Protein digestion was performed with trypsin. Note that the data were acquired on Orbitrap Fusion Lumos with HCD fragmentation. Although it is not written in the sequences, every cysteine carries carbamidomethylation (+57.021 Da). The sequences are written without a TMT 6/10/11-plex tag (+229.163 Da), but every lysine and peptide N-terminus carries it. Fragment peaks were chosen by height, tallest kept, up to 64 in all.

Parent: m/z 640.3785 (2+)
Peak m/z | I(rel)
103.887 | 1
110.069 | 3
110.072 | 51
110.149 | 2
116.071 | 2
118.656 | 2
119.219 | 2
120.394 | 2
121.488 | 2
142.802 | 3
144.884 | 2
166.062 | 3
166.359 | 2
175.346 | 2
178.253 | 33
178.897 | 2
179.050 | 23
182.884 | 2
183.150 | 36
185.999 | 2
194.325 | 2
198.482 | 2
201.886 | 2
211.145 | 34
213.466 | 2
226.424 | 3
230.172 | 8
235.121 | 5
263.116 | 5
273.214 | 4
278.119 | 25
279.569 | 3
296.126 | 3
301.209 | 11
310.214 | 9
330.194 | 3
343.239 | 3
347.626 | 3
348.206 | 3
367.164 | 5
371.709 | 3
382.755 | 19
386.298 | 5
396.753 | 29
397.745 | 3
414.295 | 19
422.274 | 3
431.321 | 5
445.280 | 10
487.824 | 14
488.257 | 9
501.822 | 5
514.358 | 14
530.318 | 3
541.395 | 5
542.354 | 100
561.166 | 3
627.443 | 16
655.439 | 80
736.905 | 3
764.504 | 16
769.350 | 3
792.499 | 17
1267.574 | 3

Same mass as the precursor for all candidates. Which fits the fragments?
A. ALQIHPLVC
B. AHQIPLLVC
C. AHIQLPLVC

A, peptide ALQIHPLVC. Matched b and y ions per candidate: 11 for A, 5 for B and 8 for C.

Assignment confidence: 99%
Peak annotations: 110.072 = immonium H, 179.050 = y1, 183.150 = int PL-CO, 211.145 = int PL, 230.172 = cleaved tag, 235.121 = int HP, 273.214 = a1, 278.119 = y2, 301.209 = b1, 310.214 = int PLV, 348.206 = int IHP, 386.298 = a2, 396.753 = b5^2+, 414.295 = b2, 445.280 = b6^2+, 488.257 = y4, 501.822 = b7^2+, 514.358 = a3, 542.354 = b3, 627.443 = a4, 655.439 = b4, 764.504 = a5, 792.499 = b5